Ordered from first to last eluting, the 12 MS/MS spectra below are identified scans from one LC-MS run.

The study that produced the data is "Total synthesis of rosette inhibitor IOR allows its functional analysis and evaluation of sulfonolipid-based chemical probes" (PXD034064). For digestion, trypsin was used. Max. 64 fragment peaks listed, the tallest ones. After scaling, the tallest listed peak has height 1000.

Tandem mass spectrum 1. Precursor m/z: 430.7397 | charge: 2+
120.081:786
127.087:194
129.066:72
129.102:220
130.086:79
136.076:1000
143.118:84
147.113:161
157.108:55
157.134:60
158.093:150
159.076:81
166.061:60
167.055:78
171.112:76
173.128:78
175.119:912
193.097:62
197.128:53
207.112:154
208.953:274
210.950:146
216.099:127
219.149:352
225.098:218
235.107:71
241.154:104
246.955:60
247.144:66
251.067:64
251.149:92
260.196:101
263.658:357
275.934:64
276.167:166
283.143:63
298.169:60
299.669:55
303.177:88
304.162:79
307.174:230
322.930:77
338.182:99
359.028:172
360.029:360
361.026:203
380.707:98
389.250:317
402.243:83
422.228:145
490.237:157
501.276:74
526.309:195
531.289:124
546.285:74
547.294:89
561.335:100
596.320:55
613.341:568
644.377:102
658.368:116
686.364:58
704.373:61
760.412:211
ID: REGFPVR, probability 95%
Modifications: none
Elemental formula: C38H61N13O10
Theoretical neutral mass: 859.4664 Da
Share of listed intensity explained: 24%
Cleavages seen: 3 of 6
Protein's organism: Salpingoeca rosetta
Assigned peaks:
- y1, 175.119
- F immonium, 120.081
- b4, 490.237
- y1-17, 158.093
- prec-17(2+), 422.228
- a6, 658.368
- y4-17(2+), 251.149
- y4-17, 501.276
- y6, 704.373
- b6, 686.364
- y1-18, 157.108

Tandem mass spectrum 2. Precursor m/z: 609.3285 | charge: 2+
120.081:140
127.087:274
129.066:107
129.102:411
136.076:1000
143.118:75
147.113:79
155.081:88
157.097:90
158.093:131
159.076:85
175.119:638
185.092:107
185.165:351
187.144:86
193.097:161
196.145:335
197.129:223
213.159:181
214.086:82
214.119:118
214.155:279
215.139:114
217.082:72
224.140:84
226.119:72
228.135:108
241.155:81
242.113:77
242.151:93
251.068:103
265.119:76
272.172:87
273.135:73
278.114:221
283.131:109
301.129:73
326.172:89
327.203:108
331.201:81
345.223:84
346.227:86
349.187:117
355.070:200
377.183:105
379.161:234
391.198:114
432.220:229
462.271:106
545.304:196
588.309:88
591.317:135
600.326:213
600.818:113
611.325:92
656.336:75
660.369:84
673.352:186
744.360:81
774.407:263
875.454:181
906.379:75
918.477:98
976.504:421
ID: QLTTTQLGAER, probability 99%
Modifications: none
Elemental formula: C50H88N16O19
Theoretical neutral mass: 1216.6412 Da
Share of listed intensity explained: 30%
Cleavages seen: 6 of 10
Protein's organism: Salpingoeca rosetta
Assigned peaks:
- y1, 175.119
- y9, 976.504
- a2, 214.155
- y7, 774.407
- y4, 432.220
- prec-18(2+), 600.326
- y5, 545.304
- b6, 673.352
- y8, 875.454
- y1-17, 158.093
- prec-17(2+), 600.818
- b2, 242.151
- b3-17, 326.172
- b2-18, 224.140

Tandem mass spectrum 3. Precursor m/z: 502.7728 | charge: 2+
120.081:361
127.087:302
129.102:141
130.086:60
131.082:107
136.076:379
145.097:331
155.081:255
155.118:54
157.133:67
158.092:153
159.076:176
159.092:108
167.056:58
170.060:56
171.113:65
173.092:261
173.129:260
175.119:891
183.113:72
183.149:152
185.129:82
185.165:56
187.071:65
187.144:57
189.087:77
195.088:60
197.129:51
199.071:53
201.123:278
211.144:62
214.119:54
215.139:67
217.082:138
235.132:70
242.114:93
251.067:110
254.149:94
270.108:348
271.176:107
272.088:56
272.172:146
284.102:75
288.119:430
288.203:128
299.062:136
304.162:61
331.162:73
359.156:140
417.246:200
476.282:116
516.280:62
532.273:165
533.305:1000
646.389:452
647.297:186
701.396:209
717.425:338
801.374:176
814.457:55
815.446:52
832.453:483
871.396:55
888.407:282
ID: ATDALGSTLR, probability 99%
Modifications: none
Elemental formula: C41H73N13O16
Theoretical neutral mass: 1003.5298 Da
Share of listed intensity explained: 57%
Cleavages seen: 7 of 9
Protein's organism: Salpingoeca rosetta
Assigned peaks:
- y5, 533.305
- y1, 175.119
- y8, 832.453
- y6, 646.389
- b3, 288.119
- b3-18, 270.108
- y7, 717.425
- a2, 145.097
- b2, 173.092
- b2-18, 155.081
- int DA-28, 159.076
- y1-17, 158.092
- b4, 359.156
- int TD, 217.082
- y2, 288.203
- y4, 476.282
- y2-17, 271.176
- int AL, 185.129
- int ST, 189.087
- a4, 331.162
- int AL-28, 157.133
- int TL, 215.139
- int LG, 171.113
- int DA, 187.071
- y5-17, 516.280
- int TL-28, 187.144
- int TD-18, 199.071
- int TL-18, 197.129

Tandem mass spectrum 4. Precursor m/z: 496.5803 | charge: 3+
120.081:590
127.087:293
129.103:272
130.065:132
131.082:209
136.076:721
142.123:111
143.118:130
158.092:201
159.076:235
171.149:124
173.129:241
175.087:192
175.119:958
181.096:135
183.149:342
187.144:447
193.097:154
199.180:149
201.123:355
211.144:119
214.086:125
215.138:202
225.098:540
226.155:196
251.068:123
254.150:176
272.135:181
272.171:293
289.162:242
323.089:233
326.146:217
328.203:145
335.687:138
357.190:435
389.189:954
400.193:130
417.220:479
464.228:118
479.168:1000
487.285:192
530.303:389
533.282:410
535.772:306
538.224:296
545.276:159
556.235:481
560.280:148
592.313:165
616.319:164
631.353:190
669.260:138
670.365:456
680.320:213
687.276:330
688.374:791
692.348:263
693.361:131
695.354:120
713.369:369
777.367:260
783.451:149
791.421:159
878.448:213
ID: SHTTEMLGTLQNR, probability 99%
Modifications: none
Elemental formula: C60H102N20O22S
Theoretical neutral mass: 1486.7198 Da
Share of listed intensity explained: 34%
Cleavages seen: 10 of 12
Protein's organism: Salpingoeca rosetta
Assigned peaks:
- y1, 175.119
- y6, 688.374
- b2, 225.098
- b5, 556.235
- y3, 417.220
- y6-18, 670.365
- y4, 530.303
- b6, 687.276
- b5-18, 538.224
- y2, 289.162
- b3, 326.146
- y1-17, 158.092
- y5, 631.353
- y2-17, 272.135
- y7-18, 783.451
- y6-18(2+), 335.687
- b6-18, 669.260
- y3-17, 400.193

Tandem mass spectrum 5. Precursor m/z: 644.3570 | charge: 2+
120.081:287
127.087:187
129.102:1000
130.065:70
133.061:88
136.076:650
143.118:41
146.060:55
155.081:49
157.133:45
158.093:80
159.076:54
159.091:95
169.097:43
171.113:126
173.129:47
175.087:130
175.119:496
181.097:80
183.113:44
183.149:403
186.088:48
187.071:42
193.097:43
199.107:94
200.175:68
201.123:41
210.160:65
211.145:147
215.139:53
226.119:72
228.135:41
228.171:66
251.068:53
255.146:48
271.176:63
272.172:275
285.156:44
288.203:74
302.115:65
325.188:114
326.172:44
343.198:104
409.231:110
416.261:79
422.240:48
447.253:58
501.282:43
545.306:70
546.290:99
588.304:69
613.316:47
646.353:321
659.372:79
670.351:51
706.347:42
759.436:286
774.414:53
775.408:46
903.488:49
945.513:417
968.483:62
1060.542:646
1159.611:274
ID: KVDWLTEQLR, probability 99%
Modifications: none
Elemental formula: C58H94N16O17
Theoretical neutral mass: 1286.6983 Da
Share of listed intensity explained: 42%
Cleavages seen: 9 of 9
Protein's organism: Salpingoeca rosetta
Assigned peaks:
- y8, 1060.542
- y1, 175.119
- y7, 945.513
- y5, 646.353
- y6, 759.436
- y9, 1159.611
- b2-17, 211.145
- b3-18, 325.188
- b3, 343.198
- W immonium, 159.091
- y1-17, 158.093
- y3, 416.261
- y2, 288.203
- y4, 545.306
- a2, 200.175
- b2, 228.171
- int DW, 302.115
- b2-18, 210.160
- y2-17, 271.176
- int LT, 215.139
- b3-17, 326.172

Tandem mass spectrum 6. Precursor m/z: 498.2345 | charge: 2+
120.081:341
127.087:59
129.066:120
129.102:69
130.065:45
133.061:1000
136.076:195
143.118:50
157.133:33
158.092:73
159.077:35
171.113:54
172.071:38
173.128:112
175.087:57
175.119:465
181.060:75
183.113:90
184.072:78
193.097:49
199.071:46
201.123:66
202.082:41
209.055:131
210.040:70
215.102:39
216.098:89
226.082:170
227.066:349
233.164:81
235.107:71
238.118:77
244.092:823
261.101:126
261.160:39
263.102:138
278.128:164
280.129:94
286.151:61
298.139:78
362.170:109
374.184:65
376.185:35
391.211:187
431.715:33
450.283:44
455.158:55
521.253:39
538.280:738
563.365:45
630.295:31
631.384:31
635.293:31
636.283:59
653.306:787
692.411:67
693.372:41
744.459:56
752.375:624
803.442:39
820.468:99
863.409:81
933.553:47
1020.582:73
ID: DQVDFICR, probability 90%
Protein's organism: Salpingoeca rosetta
Assigned peaks:
- b2, 244.092
- y5, 653.306
- y4, 538.280
- y6, 752.375
- y1, 175.119
- b2-17, 227.066
- F immonium, 120.081
- y3, 391.211
- b2-18, 226.082
- y2, 278.128
- int DF, 263.102
- y2-17, 261.101
- int VDF, 362.170
- a2, 216.098
- y7-17, 863.409
- int FI-28, 233.164
- y1-17, 158.092
- int DF-28, 235.107
- y3-17, 374.184
- y5-17, 636.283
- y4-17, 521.253
- int VD, 215.102
- int FI, 261.160
- int DFI, 376.185
- y7-18(2+), 431.715
- y5-18, 635.293

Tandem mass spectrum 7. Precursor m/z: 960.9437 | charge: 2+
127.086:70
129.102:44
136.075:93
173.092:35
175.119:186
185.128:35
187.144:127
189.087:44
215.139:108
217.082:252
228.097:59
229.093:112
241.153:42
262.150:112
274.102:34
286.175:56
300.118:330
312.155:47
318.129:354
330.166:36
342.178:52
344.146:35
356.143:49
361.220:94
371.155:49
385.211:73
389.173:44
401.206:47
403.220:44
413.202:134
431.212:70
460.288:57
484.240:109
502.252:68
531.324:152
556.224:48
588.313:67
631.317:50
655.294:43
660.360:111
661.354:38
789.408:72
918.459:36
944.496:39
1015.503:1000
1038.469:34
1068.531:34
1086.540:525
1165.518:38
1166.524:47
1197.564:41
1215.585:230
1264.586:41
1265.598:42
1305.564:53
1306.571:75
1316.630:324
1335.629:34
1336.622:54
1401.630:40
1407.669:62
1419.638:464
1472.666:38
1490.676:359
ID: TDTLACTEAPEEEAVVSR, probability 90%
Protein's organism: Salpingoeca rosetta
Assigned peaks:
- y9, 1015.503
- y10, 1086.540
- y13, 1419.638
- y14, 1490.676
- b3, 318.129
- b3-18, 300.118
- y12, 1316.630
- b2, 217.082
- y11, 1215.585
- y1, 175.119
- y5, 531.324
- b4-18, 413.202
- int TL-28, 187.144
- y2, 262.150
- y6, 660.360
- b5-18, 484.240
- int TL, 215.139
- y3, 361.220
- y7, 789.408
- b4, 431.212
- b5, 502.252
- y4, 460.288
- int TLA, 286.175
- int PEE, 356.143
- int PEEEA, 556.224
- int DTL-18, 312.155
- int DTLA, 401.206
- a4, 403.220
- a2, 189.087
- int PEEEAV, 655.294
- y11-18, 1197.564
- y13-18, 1401.630
- y14-18, 1472.666
- y8, 918.459
- int DTL, 330.166
- int LA, 185.128
- y10-18, 1068.531

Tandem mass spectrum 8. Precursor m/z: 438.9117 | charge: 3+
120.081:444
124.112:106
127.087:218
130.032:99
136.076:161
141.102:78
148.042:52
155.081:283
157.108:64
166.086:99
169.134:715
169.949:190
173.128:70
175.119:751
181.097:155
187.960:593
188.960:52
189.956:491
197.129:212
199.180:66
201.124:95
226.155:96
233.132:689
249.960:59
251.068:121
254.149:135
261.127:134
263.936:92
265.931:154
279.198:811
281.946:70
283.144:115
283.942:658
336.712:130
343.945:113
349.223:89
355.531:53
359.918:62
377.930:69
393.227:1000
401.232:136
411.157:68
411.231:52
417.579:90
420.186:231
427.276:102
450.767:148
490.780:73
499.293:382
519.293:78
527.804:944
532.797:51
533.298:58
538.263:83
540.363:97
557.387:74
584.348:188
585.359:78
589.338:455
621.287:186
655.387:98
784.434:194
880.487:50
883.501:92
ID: M[Oxidation]LGPVEDILRR, probability 99%
Modifications: oxidation on M1
Elemental formula: C56H99N17O17S
Theoretical neutral mass: 1313.7126 Da
Share of listed intensity explained: 41%
Cleavages seen: 8 of 10
Protein's organism: Salpingoeca rosetta
Assigned peaks:
- y9(2+), 527.804
- y4(2+), 279.198
- y1, 175.119
- a2, 233.132
- y8(2+), 499.293
- b2-64, 197.129
- y6-17, 784.434
- y10(2+), 584.348
- y7(2+), 450.767
- y6(2+), 401.232
- b3-64, 254.149
- b2, 261.127
- y5(2+), 336.712
- y3-17, 427.276
- y5-17, 655.387
- y4-17, 540.363
- y7-17, 883.501
- prec-64(3+), 417.579
- y9-17(2+), 519.293
- y4, 557.387
- y8-17(2+), 490.780
- y1-18, 157.108

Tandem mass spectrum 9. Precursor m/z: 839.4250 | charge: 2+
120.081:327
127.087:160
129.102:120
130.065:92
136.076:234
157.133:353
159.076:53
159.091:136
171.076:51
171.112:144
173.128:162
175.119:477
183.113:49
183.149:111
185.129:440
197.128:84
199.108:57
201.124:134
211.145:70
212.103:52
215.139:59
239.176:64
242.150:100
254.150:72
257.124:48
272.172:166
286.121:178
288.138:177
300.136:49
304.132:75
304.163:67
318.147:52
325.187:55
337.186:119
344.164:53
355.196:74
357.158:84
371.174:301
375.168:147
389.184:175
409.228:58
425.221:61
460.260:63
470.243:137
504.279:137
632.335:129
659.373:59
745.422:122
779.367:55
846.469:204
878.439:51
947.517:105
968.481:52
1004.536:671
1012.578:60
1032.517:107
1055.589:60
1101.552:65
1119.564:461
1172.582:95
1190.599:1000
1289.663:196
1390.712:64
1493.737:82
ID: ALCTVADGTTLQSLER, probability 90%
Protein's organism: Salpingoeca rosetta
Assigned peaks:
- y11, 1190.599
- y9, 1004.536
- y1, 175.119
- y10, 1119.564
- b2, 185.129
- a2, 157.133
- b4-18, 371.174
- y7, 846.469
- y12, 1289.663
- int CTV-18, 286.121
- b3, 288.138
- b4, 389.184
- int TV-28, 173.128
- int CTVA, 375.168
- int VA, 171.112
- y4, 504.279
- b5-18, 470.243
- int TV, 201.124
- y5, 632.335
- y6, 745.422
- y8, 947.517
- int LQ, 242.150
- y11-18, 1172.582
- int TL-18, 197.128
- y14, 1493.737
- int CTV, 304.132
- y2, 304.163
- y10-18, 1101.552
- y13, 1390.712
- int TL, 215.139
- int GT, 159.076
- int LCT, 318.147
- int LCT-18, 300.136
- int TV-18, 183.113

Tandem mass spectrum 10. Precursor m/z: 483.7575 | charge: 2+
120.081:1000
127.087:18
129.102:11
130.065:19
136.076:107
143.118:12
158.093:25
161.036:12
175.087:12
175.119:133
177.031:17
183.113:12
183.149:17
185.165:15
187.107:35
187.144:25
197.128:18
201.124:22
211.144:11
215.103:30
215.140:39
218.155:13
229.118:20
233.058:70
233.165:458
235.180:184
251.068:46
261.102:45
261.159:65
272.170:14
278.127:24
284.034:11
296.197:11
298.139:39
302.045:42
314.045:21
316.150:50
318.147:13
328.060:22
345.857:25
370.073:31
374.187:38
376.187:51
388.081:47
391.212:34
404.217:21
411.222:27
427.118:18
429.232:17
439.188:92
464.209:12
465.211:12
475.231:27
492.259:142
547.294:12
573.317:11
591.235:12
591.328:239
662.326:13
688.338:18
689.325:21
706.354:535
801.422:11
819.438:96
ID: FLDVTLCR, probability 90%
Protein's organism: Salpingoeca rosetta
Assigned peaks:
- F immonium, 120.081
- y6, 706.354
- a2, 233.165
- y5, 591.328
- y4, 492.259
- y1, 175.119
- y7, 819.438
- b2, 261.159
- b3, 376.187
- int DVT, 316.150
- y2-17, 261.102
- int TL, 215.140
- int DVT-18, 298.139
- y3-17, 374.187
- int DV-28, 187.107
- y3, 391.212
- int DV, 215.103
- y4-17, 475.231
- int TL-28, 187.144
- y1-17, 158.093
- y2, 278.127
- int VT, 201.124
- y6-17, 689.325
- int LD, 229.118
- int TL-18, 197.128
- y6-18, 688.338
- int LDVT, 429.232
- int TLC, 318.147
- int VT-18, 183.113
- y5-18, 573.317
- y7-18, 801.422

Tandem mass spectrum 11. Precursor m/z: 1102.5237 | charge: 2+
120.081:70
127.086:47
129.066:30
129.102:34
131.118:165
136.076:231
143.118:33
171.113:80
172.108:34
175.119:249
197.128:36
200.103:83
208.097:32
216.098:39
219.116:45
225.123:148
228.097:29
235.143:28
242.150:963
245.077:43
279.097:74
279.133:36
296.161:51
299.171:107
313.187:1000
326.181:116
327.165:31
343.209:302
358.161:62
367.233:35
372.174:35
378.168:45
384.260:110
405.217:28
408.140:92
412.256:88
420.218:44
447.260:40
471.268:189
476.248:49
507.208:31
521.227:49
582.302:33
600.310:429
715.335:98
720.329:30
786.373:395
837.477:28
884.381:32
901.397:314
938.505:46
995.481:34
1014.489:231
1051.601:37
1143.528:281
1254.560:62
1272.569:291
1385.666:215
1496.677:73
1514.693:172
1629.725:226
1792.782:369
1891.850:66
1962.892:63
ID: LQAVYDELEEIDADEQPAR, probability 99%
Modifications: none
Elemental formula: C94H146N24O37
Theoretical neutral mass: 2203.0281 Da
Share of listed intensity explained: 88%
Cleavages seen: 16 of 18
Protein's organism: Salpingoeca rosetta
Assigned peaks:
- b3, 313.187
- b2, 242.150
- y5, 600.310
- y7, 786.373
- y15, 1792.782
- y8, 901.397
- y3, 343.209
- y11, 1272.569
- y10, 1143.528
- y1, 175.119
- Y immonium, 136.076
- y9, 1014.489
- y14, 1629.725
- y12, 1385.666
- y4, 471.268
- y13, 1514.693
- b2-17, 225.123
- y3-17, 326.181
- a4, 384.260
- int QAV, 299.171
- y6, 715.335
- int YDE, 408.140
- b4, 412.256
- int QA, 200.103
- int AV, 171.113
- int YD, 279.097
- y13-18, 1496.677
- y16, 1891.850
- y17, 1962.892
- y11-18, 1254.560
- int DEL, 358.161
- b3-17, 296.161
- int YDEL, 521.227
- int VYD, 378.168
- int DE, 245.077
- int ELE, 372.174
- int QA-28, 172.108
- int AV-28, 143.118
- y5-18, 582.302
- y8-17, 884.381
- int VYDE, 507.208

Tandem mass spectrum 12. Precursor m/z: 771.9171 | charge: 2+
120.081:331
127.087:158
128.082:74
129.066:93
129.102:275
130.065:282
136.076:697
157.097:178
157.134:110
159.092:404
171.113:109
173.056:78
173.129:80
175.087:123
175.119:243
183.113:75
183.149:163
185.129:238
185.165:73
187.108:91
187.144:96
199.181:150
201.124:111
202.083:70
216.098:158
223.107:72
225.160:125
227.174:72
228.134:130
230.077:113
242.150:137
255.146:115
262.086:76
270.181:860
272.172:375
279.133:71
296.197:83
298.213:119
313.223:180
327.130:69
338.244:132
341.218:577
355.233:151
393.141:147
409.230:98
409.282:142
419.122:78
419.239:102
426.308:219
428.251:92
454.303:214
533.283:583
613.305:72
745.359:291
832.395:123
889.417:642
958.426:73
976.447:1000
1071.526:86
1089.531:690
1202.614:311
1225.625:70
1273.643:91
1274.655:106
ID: GVLALLSGSPDNFPR, probability 99%
Modifications: none
Elemental formula: C69H111N19O21
Theoretical neutral mass: 1541.8202 Da
Share of listed intensity explained: 67%
Cleavages seen: 12 of 14
Protein's organism: Salpingoeca rosetta
Assigned peaks:
- y9, 976.447
- b3, 270.181
- y10, 1089.531
- y8, 889.417
- y4, 533.283
- b4, 341.218
- y2, 272.172
- F immonium, 120.081
- y11, 1202.614
- y6, 745.359
- a2, 129.102
- y1, 175.119
- int LA, 185.129
- a5, 426.308
- b5, 454.303
- a4, 313.223
- b2, 157.097
- int LL-28, 199.181
- y7, 832.395
- int LAL, 298.213
- y2-17, 255.146
- int DN, 230.077
- int LS, 201.124
- int LA-28, 157.134
- y12 isotope, 1274.655
- y3, 419.239
- y12, 1273.643
- y10-18, 1071.526
- int LS-28, 173.129
- int LS-18, 183.113
- int LL, 227.174
- int DN-28, 202.083
- int PDN, 327.130